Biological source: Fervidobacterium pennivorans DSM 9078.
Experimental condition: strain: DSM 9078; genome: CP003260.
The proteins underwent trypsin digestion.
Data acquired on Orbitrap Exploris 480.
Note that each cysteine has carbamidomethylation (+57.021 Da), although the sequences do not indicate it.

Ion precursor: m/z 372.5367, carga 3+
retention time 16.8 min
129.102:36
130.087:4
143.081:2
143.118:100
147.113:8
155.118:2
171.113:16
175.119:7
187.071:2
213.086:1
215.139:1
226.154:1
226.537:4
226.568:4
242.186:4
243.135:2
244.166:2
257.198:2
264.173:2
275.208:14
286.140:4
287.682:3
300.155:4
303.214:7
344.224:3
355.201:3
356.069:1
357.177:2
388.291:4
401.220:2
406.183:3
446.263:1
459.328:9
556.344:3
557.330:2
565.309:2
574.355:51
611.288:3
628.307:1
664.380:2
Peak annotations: y(1) +R 175.119, y(2) +K 303.214, y(4) +FD 565.309, y(5) +V 664.380, y(6)^2+ +H 401.220, b(2) +AA 143.081
Shortlist:
* AAATHVFDKR (0.80)
* another sequence or form (0.20)
Measured neutral mass: 1114.588 Da